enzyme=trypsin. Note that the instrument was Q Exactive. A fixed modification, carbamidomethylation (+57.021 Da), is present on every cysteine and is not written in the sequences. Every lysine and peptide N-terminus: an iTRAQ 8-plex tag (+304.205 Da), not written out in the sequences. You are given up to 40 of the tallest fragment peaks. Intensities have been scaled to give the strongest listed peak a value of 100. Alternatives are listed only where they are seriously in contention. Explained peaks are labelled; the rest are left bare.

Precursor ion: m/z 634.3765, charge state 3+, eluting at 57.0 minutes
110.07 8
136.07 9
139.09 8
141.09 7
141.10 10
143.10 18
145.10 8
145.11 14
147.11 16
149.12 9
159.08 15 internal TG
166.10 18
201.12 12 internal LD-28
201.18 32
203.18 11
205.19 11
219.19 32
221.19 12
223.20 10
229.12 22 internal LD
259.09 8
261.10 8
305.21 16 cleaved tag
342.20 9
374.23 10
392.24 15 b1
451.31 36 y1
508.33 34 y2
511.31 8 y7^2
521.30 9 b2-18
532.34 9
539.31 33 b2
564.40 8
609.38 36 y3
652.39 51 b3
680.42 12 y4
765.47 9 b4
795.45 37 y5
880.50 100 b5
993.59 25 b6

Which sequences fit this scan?
SFLLDLLN(+0.98)ATGK (99%)

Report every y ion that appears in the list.
y1, y2, y3, y4, y5 and y7.

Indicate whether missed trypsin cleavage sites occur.
Count: 0.

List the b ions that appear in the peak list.
b1, b2, b3, b4, b5 and b6.

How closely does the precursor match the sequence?
theoretical_mz=634.3783; error=-2.8 ppm.